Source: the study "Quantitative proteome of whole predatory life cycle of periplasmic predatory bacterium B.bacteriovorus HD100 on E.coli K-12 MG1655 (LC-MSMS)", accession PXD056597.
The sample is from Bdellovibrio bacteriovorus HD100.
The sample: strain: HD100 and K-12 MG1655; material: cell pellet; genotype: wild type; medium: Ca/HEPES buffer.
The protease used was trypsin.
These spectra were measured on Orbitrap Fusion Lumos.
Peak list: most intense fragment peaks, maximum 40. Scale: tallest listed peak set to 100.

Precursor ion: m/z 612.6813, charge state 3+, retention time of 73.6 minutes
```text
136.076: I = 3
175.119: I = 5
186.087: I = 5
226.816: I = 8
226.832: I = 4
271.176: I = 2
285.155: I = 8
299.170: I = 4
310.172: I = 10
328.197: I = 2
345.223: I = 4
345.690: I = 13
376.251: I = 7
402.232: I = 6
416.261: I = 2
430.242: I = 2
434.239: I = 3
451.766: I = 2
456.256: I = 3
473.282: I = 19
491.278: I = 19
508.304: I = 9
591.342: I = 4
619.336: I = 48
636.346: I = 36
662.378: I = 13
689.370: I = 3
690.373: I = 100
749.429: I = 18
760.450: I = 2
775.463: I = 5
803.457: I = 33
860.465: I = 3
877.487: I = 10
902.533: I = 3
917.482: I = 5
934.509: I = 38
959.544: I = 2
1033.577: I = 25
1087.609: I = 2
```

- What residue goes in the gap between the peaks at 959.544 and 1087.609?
  Measured gap 128.065 versus residue mass 128.059: a match to glutamine (Q).

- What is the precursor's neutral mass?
  The calculation (m/z − 1.00728) × 3 returns 1835.022 Da.

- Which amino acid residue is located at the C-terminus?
  R, arginine.

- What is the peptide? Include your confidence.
  1. [TMTpro]-ADQAIVGQLYGAGIR (near certain, 99%)

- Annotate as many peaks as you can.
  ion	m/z
imm Y	136.08
y1	175.12
internal GQ	186.09
y2-NH3	271.18
internal VGQ	285.16
internal GQL	299.17
y3-NH3	328.20
y3	345.22
b1	376.25
y4	416.26
y5-NH3	456.26
y5	473.28
b2	491.28
a3	591.34
b3	619.34
y6	636.35
a4	662.38
b4	690.37
y7	749.43
a5	775.46
b5	803.46
y8-NH3	860.47
y8	877.49
b6	902.53
y9-NH3	917.48
y9	934.51
b7	959.54
y10	1033.58
b8	1087.61

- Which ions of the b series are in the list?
  b1, b2, b3, b4, b5, b6, b7 and b8.

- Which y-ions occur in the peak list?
  y1, y3, y4, y5, y6, y7, y8, y9 and y10.

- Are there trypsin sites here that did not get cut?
  No missed sites.